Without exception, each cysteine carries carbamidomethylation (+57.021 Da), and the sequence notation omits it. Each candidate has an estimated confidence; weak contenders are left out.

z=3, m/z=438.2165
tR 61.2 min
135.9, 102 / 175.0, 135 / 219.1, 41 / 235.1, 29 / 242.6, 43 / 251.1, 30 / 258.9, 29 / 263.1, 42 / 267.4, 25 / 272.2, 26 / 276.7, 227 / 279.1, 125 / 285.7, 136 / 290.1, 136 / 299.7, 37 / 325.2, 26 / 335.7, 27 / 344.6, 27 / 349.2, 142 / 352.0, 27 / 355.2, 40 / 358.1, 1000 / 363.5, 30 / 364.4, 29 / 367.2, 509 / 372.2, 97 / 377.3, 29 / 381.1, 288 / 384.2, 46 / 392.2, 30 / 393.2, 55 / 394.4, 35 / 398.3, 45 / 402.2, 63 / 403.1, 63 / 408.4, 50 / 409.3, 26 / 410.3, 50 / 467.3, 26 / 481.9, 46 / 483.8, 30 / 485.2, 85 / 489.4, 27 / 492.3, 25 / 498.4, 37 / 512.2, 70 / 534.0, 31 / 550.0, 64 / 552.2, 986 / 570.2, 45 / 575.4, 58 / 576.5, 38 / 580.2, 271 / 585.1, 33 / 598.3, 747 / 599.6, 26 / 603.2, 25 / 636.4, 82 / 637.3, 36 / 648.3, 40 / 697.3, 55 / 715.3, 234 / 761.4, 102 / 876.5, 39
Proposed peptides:
1. LHFSIYDFDR	very strong, 99%
Mods: none | Chemical formula: C62H85N15O17 | Monoisotopic mass: 1311.6248 Da | Precursor error: +2.2 ppm | Explained intensity: 67% | Cleavages seen: 8 of 9 | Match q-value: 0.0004 | Neutral mass: 1311.628 Da
Peaks accounted for: 135.9 -> imm(Y), 175.0 -> y1, 251.1 -> b2, 276.7 -> y4++, 290.1 -> y2, 299.7 -> b5++, 349.2 -> y5-H2O++, 358.1 -> y5++, 372.2 -> b6-H2O++, 381.1 -> b6++, 398.3 -> b3, 485.2 -> b4, 512.2 -> b8++, 552.2 -> y4, 580.2 -> b5-H2O, 598.3 -> b5, 715.3 -> y5, 761.4 -> b6, 876.5 -> b7

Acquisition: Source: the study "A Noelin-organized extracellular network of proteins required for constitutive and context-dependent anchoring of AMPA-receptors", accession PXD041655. Organisms in this study: Mus musculus and Rattus norvegicus. Sample conditions: method: Orbitrap Elite, nanoLC-MS/MS, CID top-10, positive; genotype: Noelin-1 knockout; treatment: affinity purification with anti-Noelin-1 antibody (commercial). Digestion protease: trypsin. For these spectra the fragmentation method was CID. MS2 resolution: low (0.5 m/z tolerance).